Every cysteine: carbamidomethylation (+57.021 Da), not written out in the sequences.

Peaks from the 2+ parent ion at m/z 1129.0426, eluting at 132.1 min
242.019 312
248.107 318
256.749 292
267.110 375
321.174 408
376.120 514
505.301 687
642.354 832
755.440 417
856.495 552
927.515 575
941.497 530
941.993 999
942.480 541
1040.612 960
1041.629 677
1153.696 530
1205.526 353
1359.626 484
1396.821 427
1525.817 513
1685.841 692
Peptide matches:
#1 MEDPVCENEILATLHAISSK	near certain
Mods: only the fixed ones | Chemical formula: C95H157N25O34S2 | Error: -2.6 ppm | Share of listed intensity explained: 68% | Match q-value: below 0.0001 | Protein match: Glycine dehydrogenase (decarboxylating), mitochondrial (GLDC, P23378) | Protein positions: 107-126 | Organism: Homo sapiens | Measured neutral mass: 2256.071 Da | Residues the ladder does not order: M1-D3, P4-V5, E7-E9, A16-I17, S18-K20
Fragment annotation: y3 (321.174) | b3 (376.120) | y5 (505.301) | y6 (642.354) | y7 (755.440) | y8 (856.495) | y9 (927.515) | y17 2+ (941.497) | y17 2+ 13C (941.993) | y10 (1040.612) | y11 (1153.696) | y14 (1525.817) | y15 (1685.841)

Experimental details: In terms of species, the sample is from Homo sapiens. Sample details: material: retinal pigment epithelium, organelle-enriched fraction; clinical group: early AMD (Minnesota Grading System stage 2). Cleavage enzyme: trypsin. Data were collected on Orbitrap Fusion Lumos.